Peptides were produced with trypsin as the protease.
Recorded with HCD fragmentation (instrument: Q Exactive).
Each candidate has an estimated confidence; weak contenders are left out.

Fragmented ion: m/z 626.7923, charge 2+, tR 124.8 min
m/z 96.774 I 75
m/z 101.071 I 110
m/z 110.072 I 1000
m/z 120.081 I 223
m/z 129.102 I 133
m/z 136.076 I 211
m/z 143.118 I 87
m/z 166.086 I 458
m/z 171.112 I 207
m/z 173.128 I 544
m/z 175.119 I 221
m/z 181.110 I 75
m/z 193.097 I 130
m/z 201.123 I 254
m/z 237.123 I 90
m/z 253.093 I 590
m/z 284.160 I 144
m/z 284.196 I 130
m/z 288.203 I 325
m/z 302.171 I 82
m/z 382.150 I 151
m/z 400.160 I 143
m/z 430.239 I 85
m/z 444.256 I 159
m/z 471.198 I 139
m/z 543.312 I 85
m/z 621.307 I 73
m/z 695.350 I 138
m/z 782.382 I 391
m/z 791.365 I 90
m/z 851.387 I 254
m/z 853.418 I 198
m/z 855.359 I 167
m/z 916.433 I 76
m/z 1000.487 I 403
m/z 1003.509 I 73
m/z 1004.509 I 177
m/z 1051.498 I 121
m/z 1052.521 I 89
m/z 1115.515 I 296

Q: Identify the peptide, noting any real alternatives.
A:
1) HDFAPYFAER - 99%

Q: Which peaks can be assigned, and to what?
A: 175.12 -> y1+; 782.38 -> y6+; 853.42 -> y7+; 1000.49 -> y8+; 1115.52 -> y9+; 253.09 -> b2+; 400.16 -> b3+; 471.20 -> b4+; 382.15 -> b3-H2O+; 110.07 -> imm H; 120.08 -> imm F; 136.08 -> imm Y

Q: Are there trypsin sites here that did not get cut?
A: Zero missed sites.

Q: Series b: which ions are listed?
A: b2, b3 and b4.

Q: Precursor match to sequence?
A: The theoretical m/z is 626.7909, which gives an error of +2.2 ppm.

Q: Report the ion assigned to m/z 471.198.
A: m/z 471.198 is assigned as b4+, that is, the first 4 residues (HDFA), charge 1+.